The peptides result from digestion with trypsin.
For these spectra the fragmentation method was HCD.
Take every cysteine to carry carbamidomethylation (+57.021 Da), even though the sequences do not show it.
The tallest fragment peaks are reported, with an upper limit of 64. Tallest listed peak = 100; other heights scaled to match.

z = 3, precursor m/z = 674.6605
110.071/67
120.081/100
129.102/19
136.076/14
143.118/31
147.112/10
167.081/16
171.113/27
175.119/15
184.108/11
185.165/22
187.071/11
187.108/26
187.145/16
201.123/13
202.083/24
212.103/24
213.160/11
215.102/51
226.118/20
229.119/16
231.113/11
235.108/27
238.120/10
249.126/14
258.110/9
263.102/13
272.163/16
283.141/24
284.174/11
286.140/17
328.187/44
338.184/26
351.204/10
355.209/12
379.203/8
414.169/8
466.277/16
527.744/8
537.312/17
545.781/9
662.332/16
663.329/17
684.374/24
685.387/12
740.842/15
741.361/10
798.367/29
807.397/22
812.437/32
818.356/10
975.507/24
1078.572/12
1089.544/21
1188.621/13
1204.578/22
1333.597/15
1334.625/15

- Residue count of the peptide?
  Residue count: 16.

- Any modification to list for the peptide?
  No modification to report.

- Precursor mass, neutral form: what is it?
  2020.960 Da, from (m/z − 1.00728) × 3.

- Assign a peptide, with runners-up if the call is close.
  VDLVDFEDNYQFAKYR, secure

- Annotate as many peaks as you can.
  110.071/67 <unknown>
120.081/100 <imm F>
129.102/19 <unknown>
136.076/14 <imm Y>
143.118/31 <unknown>
147.112/10 <unknown>
167.081/16 <unknown>
171.113/27 <unknown>
175.119/15 <y1>
184.108/11 <unknown>
185.165/22 <internal LV-CO>
187.071/11 <unknown>
187.108/26 <a2>
187.145/16 <unknown>
201.123/13 <internal DL-CO>
202.083/24 <unknown>
212.103/24 <unknown>
213.160/11 <internal LV>
215.102/51 <b2>
226.118/20 <unknown>
229.119/16 <internal DL>
231.113/11 <unknown>
235.108/27 <internal DF-CO>
238.120/10 <unknown>
249.126/14 <unknown>
258.110/9 <unknown>
263.102/13 <internal DF>
272.163/16 <unknown>
283.141/24 <unknown>
284.174/11 <unknown>
286.140/17 <unknown>
328.187/44 <b3>
338.184/26 <y2>
351.204/10 <unknown>
355.209/12 <unknown>
379.203/8 <unknown>
414.169/8 <unknown>
466.277/16 <y3>
527.744/8 <unknown>
537.312/17 <y4>
545.781/9 <unknown>
662.332/16 <unknown>
663.329/17 <unknown>
684.374/24 <y5>
685.387/12 <unknown>
740.842/15 <y11 2+>
741.361/10 <unknown>
798.367/29 <y12 2+>
807.397/22 <unknown>
812.437/32 <y6>
818.356/10 <unknown>
975.507/24 <y7>
1078.572/12 <unknown>
1089.544/21 <y8>
1188.621/13 <unknown>
1204.578/22 <y9>
1333.597/15 <y10>
1334.625/15 <unknown>

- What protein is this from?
  Ficolin-2 (FCN2, Q15485), residues 193 to 208.

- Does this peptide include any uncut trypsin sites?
  1; cleavage was missed after K14.

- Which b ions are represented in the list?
  b2 and b3.

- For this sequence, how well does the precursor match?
  The computed m/z is 674.6583; the error is therefore +3.3 ppm.